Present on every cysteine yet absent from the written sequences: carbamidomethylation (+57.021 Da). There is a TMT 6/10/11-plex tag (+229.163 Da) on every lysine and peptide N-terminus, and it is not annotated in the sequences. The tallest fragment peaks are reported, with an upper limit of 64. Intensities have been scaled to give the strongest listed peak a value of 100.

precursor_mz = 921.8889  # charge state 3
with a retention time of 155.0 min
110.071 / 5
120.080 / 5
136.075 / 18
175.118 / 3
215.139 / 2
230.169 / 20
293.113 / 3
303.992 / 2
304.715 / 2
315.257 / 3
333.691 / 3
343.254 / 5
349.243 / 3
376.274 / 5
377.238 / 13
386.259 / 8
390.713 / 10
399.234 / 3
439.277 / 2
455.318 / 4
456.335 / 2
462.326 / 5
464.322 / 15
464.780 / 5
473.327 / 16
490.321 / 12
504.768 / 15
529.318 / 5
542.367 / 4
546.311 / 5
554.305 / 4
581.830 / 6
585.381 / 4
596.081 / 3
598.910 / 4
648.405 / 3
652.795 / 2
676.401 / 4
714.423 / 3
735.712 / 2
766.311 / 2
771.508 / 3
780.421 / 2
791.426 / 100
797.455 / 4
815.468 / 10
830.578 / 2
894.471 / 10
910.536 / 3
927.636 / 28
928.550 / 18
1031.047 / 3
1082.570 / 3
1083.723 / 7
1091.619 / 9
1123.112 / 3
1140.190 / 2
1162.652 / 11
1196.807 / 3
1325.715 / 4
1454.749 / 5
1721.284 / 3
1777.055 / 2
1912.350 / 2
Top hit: ILEETLYAYELLGVPKPK
Conf.: 0.99
Could also be: nothing close
Molecular formula: C123[13C]12H218N23[15N]3O34
Monoisotopic mass: 2762.6442 Da
Precursor mass error: +0.2 ppm
Backbone bonds with an ion: 16 of 17
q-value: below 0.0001
Residues whose order the peaks leave open: G13-V14
Peaks accounted for:
y1 +K 376.274
y2 +P 473.327
y3 +K 830.578
y4 +P 927.636
y4++ 464.322
y6 +GV 1083.723
y6++ 542.367
y7 +L 1196.807
y7++ 598.910
b1 +I 343.254
b2 +L 456.335
b3 +E 585.381
b4 +E 714.423
b5 +T 815.468
b6 +L 928.550
b7 +Y 1091.619
b8 +A 1162.652
b9 +Y 1325.715
b10 +E 1454.749
y2-H2O 455.318
b5-H2O 797.455
b6-H2O 910.536
a1 315.257
immonium Y 136.075
tag ion 230.169

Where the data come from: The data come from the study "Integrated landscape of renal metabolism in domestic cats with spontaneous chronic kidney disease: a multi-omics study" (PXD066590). Sample organism: Felis catus. Sample conditions: material: kidney cortex. Proteins were subjected to digestion with trypsin. Instrument = Orbitrap Fusion Lumos.